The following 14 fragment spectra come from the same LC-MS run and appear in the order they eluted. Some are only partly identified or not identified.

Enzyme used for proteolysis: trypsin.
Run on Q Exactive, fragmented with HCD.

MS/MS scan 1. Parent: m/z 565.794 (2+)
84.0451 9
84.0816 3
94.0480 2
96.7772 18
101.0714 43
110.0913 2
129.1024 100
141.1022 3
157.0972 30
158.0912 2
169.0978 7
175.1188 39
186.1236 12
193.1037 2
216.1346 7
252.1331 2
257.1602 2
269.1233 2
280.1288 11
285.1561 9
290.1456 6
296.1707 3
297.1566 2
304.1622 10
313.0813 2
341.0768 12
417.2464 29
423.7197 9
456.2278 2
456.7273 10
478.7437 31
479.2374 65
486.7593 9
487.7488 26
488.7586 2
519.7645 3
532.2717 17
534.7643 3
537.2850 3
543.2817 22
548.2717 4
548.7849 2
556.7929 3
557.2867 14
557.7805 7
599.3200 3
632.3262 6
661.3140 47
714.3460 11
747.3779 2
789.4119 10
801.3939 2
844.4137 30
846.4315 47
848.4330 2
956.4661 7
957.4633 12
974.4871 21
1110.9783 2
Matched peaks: a2 (129.1024), y7-NH3²⁺ (479.2374), y5 (661.3140), y6 (846.4315), imm Q (101.0714), y1 (175.1188), b8²⁺ (478.7437), b2 (157.0972), y3 (417.2464), y7²⁺ (487.7488), int(K[Carbamidomethyl]EDI) (543.2817), y7 (974.4871), y4 (532.2717), parent-NH3²⁺ (557.2867), y7-NH3 (957.4633), b6 (714.3460), y2 (304.1622), y6²⁺ (423.7197), b3 (285.1561), imm E-H2O (84.0451), b8 (956.4661), y8²⁺ (537.2850), b5 (599.3200), parent-H2O²⁺ (556.7929), a3 (257.1602), y1-NH3 (158.0912)
Call: GVQK[Carbamidomethyl]EDIER
How sure: likely

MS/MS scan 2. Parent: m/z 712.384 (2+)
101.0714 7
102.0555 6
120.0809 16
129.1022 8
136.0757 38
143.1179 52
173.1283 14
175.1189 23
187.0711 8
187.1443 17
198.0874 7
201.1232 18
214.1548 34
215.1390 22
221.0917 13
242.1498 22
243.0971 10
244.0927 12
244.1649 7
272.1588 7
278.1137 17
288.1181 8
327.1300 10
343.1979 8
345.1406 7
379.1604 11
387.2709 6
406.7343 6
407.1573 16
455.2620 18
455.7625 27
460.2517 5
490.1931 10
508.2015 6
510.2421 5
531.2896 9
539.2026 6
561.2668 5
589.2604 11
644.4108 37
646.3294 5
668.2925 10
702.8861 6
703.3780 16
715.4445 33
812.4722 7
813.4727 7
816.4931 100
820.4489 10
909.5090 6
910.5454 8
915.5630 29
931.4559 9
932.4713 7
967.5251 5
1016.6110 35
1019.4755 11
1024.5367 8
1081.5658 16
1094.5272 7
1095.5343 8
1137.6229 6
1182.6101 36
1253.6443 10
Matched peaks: y8 (816.4931), imm Y (136.0757), y10 (1016.6110), y9 (915.5630), y1 (175.1189), b3 (278.1137), b4 (407.1573), b2 (221.0917), int(GGE) (244.0927), a4 (379.1604), b6-H2O (589.2604), b5-H2O (490.1931), int(GET) (288.1181), int(GGET) (345.1406), b5 (508.2015), imm E (102.0555)
Call: YGGETVSAGSILIR picked at isotope +1
How sure: very likely
Molecular formula: C62H103N17O21
Matched intensity: 35%
Order taken from the database: Y1-G2, S7-I13

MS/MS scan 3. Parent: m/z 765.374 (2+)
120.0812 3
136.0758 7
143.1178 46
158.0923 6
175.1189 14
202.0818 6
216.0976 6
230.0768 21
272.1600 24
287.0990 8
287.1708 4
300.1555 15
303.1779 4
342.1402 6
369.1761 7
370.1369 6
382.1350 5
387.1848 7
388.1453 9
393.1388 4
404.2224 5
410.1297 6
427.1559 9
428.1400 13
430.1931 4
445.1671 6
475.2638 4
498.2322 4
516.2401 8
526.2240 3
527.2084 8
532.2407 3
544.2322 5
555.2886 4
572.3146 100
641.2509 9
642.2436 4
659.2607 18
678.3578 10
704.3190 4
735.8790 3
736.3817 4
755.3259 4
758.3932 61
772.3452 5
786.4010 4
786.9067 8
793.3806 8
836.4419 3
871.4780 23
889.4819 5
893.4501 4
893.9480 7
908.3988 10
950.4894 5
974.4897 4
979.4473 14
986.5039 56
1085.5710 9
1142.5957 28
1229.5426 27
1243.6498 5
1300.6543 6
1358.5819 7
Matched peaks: y5 (572.3146), y6 (758.3932), y8 (986.5039), y10 (1142.5957), y7 (871.4780), b2 (230.0768), b7 (659.2607), y1 (175.1189), b7-H2O (641.2509), y9 (1085.5710), b4 (388.1453), b5-H2O (427.1559), b3 (287.0990), a6 (516.2401), int(GTG) (216.0976), b4-H2O (370.1369), y12 (1300.6543), b5 (445.1671), a2 (202.0818), y1-NH3 (158.0923), y3 (404.2224), y11 (1243.6498), b6 (544.2322), b8 (772.3452), y5-NH3 (555.2886), y2 (303.1779), y4 (475.2638), b6-H2O (526.2240)
Call: [Carbamidomethyl]-GDGTGVDIWPATQR
How sure: toss-up
Lower-ranked matches: GD[Carbamidomethyl]GTGVDIWPATQR - long shot
Same sequence; the site is what is uncertain.

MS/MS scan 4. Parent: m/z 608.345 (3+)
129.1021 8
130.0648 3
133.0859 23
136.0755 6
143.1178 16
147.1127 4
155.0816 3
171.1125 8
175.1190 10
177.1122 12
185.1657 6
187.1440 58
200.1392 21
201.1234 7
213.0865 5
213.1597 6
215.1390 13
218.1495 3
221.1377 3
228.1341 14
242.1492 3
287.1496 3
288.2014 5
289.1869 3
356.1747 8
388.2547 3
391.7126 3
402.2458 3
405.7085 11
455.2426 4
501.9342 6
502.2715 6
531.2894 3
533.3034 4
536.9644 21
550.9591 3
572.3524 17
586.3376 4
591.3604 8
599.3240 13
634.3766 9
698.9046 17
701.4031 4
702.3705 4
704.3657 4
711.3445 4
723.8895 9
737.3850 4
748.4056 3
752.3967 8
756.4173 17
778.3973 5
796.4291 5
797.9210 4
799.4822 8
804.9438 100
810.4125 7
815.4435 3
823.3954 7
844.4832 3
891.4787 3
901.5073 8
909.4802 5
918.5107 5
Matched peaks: y14²⁺ (804.9438), a2 (187.1440), y14³⁺ (536.9644), int(VQ-CO) (200.1392), y13²⁺ (756.4173), y12²⁺ (698.9046), y5 (572.3524), int(GI-CO) (143.1178), int(VQ) (228.1341), b2 (215.1390), y1 (175.1190), y11²⁺ (634.3766), int(GI) (171.1125), y7 (799.4822), y14-NH3²⁺ (796.4291), int(PN[Deamidated]) (213.0865), y2 (288.2014), int(PN[Deamidated]ENRV) (711.3445), y3 (402.2458)
Call: TLPN[Deamidated]ENRVVVQGINLR
How sure: likely

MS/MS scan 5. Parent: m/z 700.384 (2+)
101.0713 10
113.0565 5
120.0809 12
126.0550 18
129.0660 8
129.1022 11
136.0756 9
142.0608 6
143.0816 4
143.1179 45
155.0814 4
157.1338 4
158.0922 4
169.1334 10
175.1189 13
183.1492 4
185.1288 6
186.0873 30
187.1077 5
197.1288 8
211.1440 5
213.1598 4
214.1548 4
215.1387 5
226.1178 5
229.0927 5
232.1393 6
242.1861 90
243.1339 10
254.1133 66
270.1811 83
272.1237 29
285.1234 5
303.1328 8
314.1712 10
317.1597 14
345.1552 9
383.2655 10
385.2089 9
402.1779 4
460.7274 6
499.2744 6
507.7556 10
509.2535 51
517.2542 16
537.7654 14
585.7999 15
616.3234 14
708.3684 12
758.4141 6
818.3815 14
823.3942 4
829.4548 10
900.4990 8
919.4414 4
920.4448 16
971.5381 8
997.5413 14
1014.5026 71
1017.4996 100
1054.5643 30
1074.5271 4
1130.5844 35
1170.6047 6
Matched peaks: y9 (1017.4996), a2 (242.1861), b2 (270.1811), y9²⁺ (509.2535), a1 (143.1179), y10 (1130.5844), y8 (920.4448), y1 (175.1189), y6 (708.3684), b3 (383.2655), imm Y (136.0756), int(LA) (185.1288), y8²⁺ (460.7274), int(IP) (211.1440), int(VI) (213.1598), y1-NH3 (158.0922), int(IP-CO) (183.1492), int(LA-CO) (157.1338), y7 (823.3942)
Call: [Carbamidomethyl]-LVIPPDLAYGER
How sure: toss-up

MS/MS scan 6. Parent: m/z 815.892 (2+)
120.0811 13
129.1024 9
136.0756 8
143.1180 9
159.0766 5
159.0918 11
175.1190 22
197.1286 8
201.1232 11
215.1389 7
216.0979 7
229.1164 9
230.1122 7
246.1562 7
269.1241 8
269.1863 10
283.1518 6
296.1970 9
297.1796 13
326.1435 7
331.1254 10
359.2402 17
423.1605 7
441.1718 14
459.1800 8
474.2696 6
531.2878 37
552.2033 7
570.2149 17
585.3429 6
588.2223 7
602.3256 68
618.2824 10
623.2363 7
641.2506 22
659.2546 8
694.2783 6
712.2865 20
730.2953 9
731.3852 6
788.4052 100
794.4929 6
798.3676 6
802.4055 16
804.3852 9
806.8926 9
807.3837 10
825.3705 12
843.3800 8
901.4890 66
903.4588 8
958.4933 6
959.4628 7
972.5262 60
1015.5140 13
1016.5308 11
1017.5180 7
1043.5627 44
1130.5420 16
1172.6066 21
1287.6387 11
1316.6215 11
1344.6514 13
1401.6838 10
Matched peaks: none made
Call: no reliable match

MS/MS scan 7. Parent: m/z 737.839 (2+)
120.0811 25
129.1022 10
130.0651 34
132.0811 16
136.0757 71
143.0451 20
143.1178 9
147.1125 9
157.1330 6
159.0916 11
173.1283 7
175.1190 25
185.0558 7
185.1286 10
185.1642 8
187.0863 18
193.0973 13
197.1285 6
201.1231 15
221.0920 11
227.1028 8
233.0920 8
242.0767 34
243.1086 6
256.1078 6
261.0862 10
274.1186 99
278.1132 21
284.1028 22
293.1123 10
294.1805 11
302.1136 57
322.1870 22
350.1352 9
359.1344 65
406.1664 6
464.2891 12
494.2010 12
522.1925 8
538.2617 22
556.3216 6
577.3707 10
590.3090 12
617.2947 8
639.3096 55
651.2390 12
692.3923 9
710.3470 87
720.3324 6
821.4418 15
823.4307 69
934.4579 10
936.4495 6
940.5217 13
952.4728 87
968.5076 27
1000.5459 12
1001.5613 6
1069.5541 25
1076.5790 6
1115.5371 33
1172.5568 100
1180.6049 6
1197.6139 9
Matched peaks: y10 (1172.5568), a2 (274.1186), y8 (952.4728), imm Y (136.0757), y7 (823.4307), b3 (359.1344), b2 (302.1136), y9 (1115.5371), imm F (120.0811), y1 (175.1190), y2 (322.1870), b2-H2O (284.1028), int(GY-CO) (193.0973), b5 (651.2390), a4 (494.2010), imm W (159.0916), int(GY) (221.0920), y8-H2O (934.4579), int(YE) (293.1123), int(GYE) (350.1352), b4 (522.1925)
Call: DWGYEVATTEFR picked at isotope +1
How sure: near certain
Molecular formula: C67H92N16O22
Matched intensity: 55%
Order taken from the database: D1-W2, V6-E10

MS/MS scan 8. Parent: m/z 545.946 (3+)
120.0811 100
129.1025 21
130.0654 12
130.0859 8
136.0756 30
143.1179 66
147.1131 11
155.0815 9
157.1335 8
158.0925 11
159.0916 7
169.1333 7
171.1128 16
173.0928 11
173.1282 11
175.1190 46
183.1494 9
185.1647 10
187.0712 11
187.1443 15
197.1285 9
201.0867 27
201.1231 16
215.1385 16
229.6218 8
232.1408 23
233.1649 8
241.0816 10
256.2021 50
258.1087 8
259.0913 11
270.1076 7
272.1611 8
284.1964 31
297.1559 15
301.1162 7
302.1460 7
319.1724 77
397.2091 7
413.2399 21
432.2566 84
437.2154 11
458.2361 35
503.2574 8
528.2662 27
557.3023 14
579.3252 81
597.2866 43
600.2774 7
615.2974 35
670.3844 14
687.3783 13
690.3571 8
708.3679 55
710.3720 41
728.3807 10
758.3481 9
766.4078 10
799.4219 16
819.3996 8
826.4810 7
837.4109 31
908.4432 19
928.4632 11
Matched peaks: imm F (120.0811), y4 (432.2566), y5 (579.3252), y3 (319.1724), a1 (143.1179), y6 (708.3679), a2 (256.2021), y1 (175.1190), b5-H2O (597.2866), b6-H2O (710.3720), b5 (615.2974), b2 (284.1964), y7 (837.4109), b4 (528.2662), int(AE) (201.0867), y2 (232.1408), b3 (413.2399), y8 (908.4432), b1 (171.1128), int(SL) (201.1231), b7 (799.4219), int(EE) (259.0913), int(SL-CO) (173.1282), int(AE-CO) (173.0928), y1-NH3 (158.0925), b8 (928.4632), int(EE-H2O) (241.0816), b6 (728.3807), y7-H2O (819.3996), y6-H2O (690.3571), int(SLA) (272.1611), y3-NH3 (302.1460)
Call: [Carbamidomethyl]-LLEDSLAEEFLSGR
How sure: very likely
Molecular formula: C71H114N18O26
Matched intensity: 73%
Order taken from the database: none

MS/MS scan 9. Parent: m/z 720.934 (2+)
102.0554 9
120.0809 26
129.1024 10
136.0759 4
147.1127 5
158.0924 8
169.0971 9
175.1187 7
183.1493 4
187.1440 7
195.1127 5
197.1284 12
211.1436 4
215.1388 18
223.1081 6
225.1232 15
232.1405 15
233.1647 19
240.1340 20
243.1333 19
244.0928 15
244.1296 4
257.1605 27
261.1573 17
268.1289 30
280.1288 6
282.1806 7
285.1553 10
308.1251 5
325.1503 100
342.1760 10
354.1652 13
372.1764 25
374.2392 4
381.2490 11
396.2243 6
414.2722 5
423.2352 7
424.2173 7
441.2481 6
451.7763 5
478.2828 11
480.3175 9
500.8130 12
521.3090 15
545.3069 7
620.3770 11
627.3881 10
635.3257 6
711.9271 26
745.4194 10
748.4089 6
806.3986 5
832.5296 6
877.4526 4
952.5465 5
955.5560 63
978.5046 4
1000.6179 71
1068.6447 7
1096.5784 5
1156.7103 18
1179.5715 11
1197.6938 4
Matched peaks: none made
Call: unassigned

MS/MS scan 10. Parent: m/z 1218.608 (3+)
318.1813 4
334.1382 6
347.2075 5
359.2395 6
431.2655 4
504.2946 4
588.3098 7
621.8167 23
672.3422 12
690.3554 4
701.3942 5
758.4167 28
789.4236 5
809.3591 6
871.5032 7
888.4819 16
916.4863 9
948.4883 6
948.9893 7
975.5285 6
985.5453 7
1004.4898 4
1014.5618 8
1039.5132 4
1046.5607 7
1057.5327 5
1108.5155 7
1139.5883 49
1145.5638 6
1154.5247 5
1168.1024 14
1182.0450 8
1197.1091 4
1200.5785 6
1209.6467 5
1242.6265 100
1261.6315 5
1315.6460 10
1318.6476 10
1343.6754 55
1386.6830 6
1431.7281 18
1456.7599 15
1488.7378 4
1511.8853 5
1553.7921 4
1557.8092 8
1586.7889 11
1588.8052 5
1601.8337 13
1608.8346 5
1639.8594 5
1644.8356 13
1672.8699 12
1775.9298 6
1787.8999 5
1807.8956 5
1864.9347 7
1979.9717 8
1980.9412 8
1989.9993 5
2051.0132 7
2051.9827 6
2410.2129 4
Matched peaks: y11 (1242.6265), y12 (1343.6754), y7 (758.4167), y11²⁺ (621.8167), y13 (1456.7599), y15 (1644.8356), y12²⁺ (672.3422), y18 (1979.9717), y14 (1557.8092), y9 (985.5453), y5 (588.3098), y8 (871.5032), y17 (1864.9347), y19 (2051.0132), y10 (1145.5638), y3 (359.2395), y16 (1807.8956), y6 (701.3942), y29²⁺ (1553.7921)
Call: AVGFGDDDFGKPIVAIAN[Deamidated]GYSTITPC[Carbamidomethyl]NIGLNDLAR picked at isotope +1
How sure: toss-up
Lower-ranked matches: AVGFGDDDFGKPIVAIANGYSTITPC[Carbamidomethyl]NIGLNDLAR picked at isotope +2 - long shot
Deamidation and a 13C precursor both add about 1 Da.

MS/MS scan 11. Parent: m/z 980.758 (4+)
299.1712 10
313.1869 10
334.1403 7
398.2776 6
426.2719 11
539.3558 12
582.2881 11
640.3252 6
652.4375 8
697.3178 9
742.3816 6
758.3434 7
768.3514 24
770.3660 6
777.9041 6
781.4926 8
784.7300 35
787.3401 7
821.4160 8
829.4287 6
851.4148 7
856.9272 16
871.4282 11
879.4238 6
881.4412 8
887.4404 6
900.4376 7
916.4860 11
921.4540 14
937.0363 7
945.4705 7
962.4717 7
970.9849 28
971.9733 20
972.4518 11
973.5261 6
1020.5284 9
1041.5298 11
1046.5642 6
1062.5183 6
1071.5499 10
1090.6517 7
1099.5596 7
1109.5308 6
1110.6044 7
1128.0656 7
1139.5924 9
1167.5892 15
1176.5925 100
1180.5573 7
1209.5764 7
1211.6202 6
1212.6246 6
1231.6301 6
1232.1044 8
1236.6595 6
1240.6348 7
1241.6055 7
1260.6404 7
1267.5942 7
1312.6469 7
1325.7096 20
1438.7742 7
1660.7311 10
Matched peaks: y24²⁺ (1176.5925), y24³⁺ (784.7300), y19²⁺ (970.9849), y17²⁺ (856.9272), y24-H2O²⁺ (1167.5892), y18²⁺ (921.4540), b6 (539.3558), b5 (426.2719), y9 (1041.5298), y7 (871.4282), int(GQL) (299.1712), b4 (313.1869), y20²⁺ (1020.5284), y19-NH3²⁺ (962.4717), y23²⁺ (1128.0656), y22²⁺ (1099.5596), y6 (770.3660), y14²⁺ (742.3816), b13 (1212.6246), y21-NH3²⁺ (1062.5183), y15²⁺ (777.9041), a5 (398.2776), y11 (1211.6202)
Call: AALGILQ[Deamidated]EAEASGQLLPGGTVVEGTAGNTGIGLTHLC[Carbamidomethyl]NAR picked at isotope +2
How sure: toss-up
Lower-ranked matches: AALGILQEAEASGQ[Deamidated]LLPGGTVVEGTAGNTGIGLTHLC[Carbamidomethyl]NAR picked at isotope +2 - long shot; AALGILQEAEASGQLLPGGTVVEGTAGNTGIGLTHLC[Carbamidomethyl]NAR picked at isotope +3 - long shot
Deamidation and a 13C precursor both add about 1 Da.

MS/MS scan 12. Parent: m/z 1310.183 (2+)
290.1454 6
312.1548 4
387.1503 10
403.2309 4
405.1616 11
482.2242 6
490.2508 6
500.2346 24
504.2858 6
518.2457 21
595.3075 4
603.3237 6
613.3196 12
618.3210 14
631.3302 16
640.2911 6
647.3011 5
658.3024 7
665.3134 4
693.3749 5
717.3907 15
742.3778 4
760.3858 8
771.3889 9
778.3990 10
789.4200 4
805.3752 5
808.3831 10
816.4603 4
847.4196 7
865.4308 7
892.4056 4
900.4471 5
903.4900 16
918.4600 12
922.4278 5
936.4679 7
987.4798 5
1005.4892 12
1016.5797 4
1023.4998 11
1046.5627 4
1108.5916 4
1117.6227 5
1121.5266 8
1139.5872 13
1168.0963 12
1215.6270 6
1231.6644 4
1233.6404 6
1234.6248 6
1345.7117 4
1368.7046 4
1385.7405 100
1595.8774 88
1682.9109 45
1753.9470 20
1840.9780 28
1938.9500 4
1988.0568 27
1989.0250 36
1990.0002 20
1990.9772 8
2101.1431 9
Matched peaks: y13 (1385.7405), y15 (1595.8774), y16 (1682.9109), y18 (1840.9780), y19 (1988.0568), b5-H2O (500.2346), b5 (518.2457), y17 (1753.9470), b6 (631.3302), y8 (903.4900), y6 (717.3907), y5 (618.3210), b6-H2O (613.3196), b10-H2O (1005.4892), b9-H2O (918.4600), b10 (1023.4998), b4 (405.1616), b4-H2O (387.1503), b7 (778.3990), y20 (2101.1431), b7-H2O (760.3858), b8 (865.4308), b9 (936.4679), b8-H2O (847.4196), b12 (1233.6404), a5 (490.2508), y2 (290.1454), y10 (1117.6227), y13²⁺ (693.3749), y13-NH3 (1368.7046), y7 (816.4603), y11 (1231.6644), y3 (403.2309), y9 (1016.5797)
Call: STDTIIFSASPIPGNTISVVNTIDR picked at isotope +1
How sure: very likely
Molecular formula: C114H188N30O40
Matched intensity: 72%
Order taken from the database: S1-T4, P11-I12, P13-G14, N21-T22, D24-R25

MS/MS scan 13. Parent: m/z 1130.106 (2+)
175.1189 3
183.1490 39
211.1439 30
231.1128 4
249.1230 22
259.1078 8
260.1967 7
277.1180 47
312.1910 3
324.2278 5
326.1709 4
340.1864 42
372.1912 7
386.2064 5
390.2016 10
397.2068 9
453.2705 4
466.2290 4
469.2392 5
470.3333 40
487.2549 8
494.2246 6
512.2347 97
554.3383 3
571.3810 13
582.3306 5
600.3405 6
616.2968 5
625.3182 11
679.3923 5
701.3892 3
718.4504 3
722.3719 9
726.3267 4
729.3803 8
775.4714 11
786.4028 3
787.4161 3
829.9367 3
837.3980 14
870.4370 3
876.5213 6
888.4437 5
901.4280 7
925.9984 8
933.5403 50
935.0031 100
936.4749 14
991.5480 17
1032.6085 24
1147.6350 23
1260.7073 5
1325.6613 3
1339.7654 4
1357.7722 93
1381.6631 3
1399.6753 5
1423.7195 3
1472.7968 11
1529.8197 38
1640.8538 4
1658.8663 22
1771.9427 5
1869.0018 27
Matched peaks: y18²⁺ (935.0031), int(PVEGE) (512.2347), y13 (1357.7722), y9 (933.5403), b2 (277.1180), int(EPI) (340.1864), y4 (470.3333), int(LP-CO) (183.1490), int(LP) (211.1439), y18 (1869.0018), y10 (1032.6085), y11 (1147.6350), a2 (249.1230), y19²⁺ (991.5480), y5 (571.3810), y7 (775.4714), b3 (390.2016), int(GEPI) (397.2068), b4 (487.2549), b2-H2O (259.1078), y18-H2O²⁺ (925.9984), b8 (901.4280), y2 (260.1967), b3-H2O (372.1912), y8 (876.5213), b4-H2O (469.2392), y13²⁺ (679.3923), y17 (1771.9427), int(PLL) (324.2278), int(PVE) (326.1709), y13-H2O (1339.7654), int(TPL) (312.1910), y6 (718.4504), b12 (1325.6613)
Call: EFLPVEGEPIDVGTGFTPLLK picked at isotope +1
How sure: near certain
Molecular formula: C106H164N22O32
Matched intensity: 78%
Order taken from the database: E1-F2, V5-E8, P9-I10, P18-L19, L20-K21

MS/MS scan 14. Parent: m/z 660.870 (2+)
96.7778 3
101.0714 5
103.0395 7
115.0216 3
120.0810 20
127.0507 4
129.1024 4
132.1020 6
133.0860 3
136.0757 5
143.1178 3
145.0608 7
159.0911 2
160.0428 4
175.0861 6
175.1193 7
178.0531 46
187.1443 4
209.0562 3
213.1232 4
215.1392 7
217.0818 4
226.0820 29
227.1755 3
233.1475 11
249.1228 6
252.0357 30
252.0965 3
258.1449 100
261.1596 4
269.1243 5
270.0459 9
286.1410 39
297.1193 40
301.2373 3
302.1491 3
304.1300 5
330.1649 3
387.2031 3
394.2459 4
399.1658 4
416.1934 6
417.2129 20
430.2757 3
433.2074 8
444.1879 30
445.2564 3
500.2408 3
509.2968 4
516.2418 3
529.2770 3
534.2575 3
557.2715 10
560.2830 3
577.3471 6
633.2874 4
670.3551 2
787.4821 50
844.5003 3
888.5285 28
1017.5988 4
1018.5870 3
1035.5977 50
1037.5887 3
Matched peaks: a2 (258.1449), y9 (1035.5977), y7 (787.4821), b2 (286.1410), y8 (888.5285), imm F (120.0810), b3 (433.2074), y1 (175.1193), a1 (145.0608), int(FT) (249.1228), y5 (577.3471), y9-H2O (1017.5988), y7²⁺ (394.2459), y9-H2O²⁺ (509.2968), int(LF) (261.1596), b4-H2O (516.2418), y4 (430.2757), b4 (534.2575)
Call: D[Carbamidomethyl]LFTPIFAIAR
How sure: long shot
Lower-ranked matches: [Carbamidomethyl]-DLFTPIFAIAR - long shot
Same sequence; the site is what is uncertain.